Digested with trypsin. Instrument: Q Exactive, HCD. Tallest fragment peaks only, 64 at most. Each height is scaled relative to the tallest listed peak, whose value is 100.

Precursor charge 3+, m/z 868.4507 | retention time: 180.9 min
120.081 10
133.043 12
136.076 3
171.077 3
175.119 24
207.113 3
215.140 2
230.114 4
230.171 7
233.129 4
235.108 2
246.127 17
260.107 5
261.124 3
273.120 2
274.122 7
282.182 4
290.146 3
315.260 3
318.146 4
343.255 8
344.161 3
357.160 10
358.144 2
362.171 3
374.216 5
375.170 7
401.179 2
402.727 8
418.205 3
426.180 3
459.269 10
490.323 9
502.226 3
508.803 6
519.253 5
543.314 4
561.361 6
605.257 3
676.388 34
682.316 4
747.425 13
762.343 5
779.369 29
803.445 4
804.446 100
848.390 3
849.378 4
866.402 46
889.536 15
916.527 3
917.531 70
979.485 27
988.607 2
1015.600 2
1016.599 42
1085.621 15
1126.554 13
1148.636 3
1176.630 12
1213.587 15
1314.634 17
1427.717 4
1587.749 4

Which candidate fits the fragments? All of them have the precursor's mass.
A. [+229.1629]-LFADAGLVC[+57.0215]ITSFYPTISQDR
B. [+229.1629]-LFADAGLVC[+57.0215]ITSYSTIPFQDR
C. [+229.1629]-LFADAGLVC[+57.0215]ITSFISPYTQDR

The answer is C. Matches among the b and y ions: 18 for A, 17 for B and 22 for C.

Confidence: secure
Fragment assignments: 175.119 -> y1, 290.146 -> y2, 418.205 -> y3, 519.253 -> y4, 682.316 -> y5, 779.369 -> y6, 866.402 -> y7, 979.485 -> y8, 1126.554 -> y9, 1213.587 -> y10, 1314.634 -> y11, 1427.717 -> y12, 1587.749 -> y13, 343.255 -> b1, 490.323 -> b2, 561.361 -> b3, 676.388 -> b4, 747.425 -> b5, 804.446 -> b6, 917.531 -> b7, 1016.599 -> b8, 1176.630 -> b9, 273.120 -> y2-17, 401.179 -> y3-17, 502.226 -> y4-17, 762.343 -> y6-17, 848.390 -> y7-18, 849.378 -> y7-17, 315.260 -> a1, 889.536 -> a7, 988.607 -> a8, 1148.636 -> a9, 207.113 -> internal SF-28, 215.140 -> internal IT, 230.114 -> internal TQ, 233.129 -> internal PY-28, 235.108 -> internal SF, 246.127 -> internal C[+57.0215]I-28, 260.107 -> internal VC[+57.0215], 261.124 -> internal PY, 274.122 -> internal C[+57.0215]I, 344.161 -> internal PYT-18, 357.160 -> internal C[+57.0215]IT-18, 362.171 -> internal PYT, 375.170 -> internal C[+57.0215]IT, 605.257 -> internal PYTQD, 120.081 -> Imm-F, 133.043 -> Imm-C(cam), 136.076 -> Imm-Y, 230.171 -> intact tag